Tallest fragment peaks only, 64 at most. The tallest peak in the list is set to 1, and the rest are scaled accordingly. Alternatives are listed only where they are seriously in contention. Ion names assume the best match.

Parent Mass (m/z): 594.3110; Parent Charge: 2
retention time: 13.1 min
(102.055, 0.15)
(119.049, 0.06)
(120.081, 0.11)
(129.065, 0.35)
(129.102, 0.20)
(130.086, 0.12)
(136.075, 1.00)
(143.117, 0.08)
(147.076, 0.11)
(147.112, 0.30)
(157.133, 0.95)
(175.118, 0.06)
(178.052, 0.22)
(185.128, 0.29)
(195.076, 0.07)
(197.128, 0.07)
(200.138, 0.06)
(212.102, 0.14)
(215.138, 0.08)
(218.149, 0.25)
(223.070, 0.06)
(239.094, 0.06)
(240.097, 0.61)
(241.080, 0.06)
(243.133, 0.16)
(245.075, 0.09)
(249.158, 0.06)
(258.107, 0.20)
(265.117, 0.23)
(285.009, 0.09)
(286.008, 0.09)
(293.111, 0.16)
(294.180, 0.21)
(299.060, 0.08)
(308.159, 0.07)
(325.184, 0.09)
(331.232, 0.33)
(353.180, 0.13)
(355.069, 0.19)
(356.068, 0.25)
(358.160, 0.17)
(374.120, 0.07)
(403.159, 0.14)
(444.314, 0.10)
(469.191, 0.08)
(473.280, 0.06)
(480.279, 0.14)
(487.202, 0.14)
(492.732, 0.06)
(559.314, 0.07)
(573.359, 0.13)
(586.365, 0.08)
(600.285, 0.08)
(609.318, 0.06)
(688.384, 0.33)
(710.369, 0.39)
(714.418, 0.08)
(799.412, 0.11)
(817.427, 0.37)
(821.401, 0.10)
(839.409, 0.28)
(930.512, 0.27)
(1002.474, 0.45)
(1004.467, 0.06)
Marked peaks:
| m/z | ion |
|---|---|
| 147.112 | y1 +K |
| 218.149 | y2 +A |
| 331.232 | y3 +L |
| 444.314 | y4 +I |
| 573.359 | y5 +E |
| 688.384 | y6 +D |
| 817.427 | y7 +E |
| 930.512 | y8 +L |
| 258.107 | b2 +EQ |
| 129.102 | y1-H2O |
| 130.086 | y1-NH3 |
| 200.138 | y2-H2O |
| 799.412 | y7-H2O |
| 240.097 | b2-H2O |
| 241.080 | b2-NH3 |
| 353.180 | b3-H2O |
| 102.055 | a1 |
| 358.160 | int. LED |
| 374.120 | int. EDE |
| 487.202 | int. LEDE |
First choice: EQLEDEILAK (confidence 0.99)
Formula: C51H86N12O20; Calculated monoisotopic mass: 1186.6081 Da; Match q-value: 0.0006; Species: Dictyostelium discoideum

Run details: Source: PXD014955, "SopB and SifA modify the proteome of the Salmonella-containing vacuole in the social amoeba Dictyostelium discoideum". Species in the dataset: Dictyostelium discoideum and Salmonella enterica subsp. enterica serovar Typhimurium str. 14028S. Sample details: fraction: gel slice 1. The proteins were cleaved with trypsin. Recorded with HCD fragmentation (instrument: Q Exactive).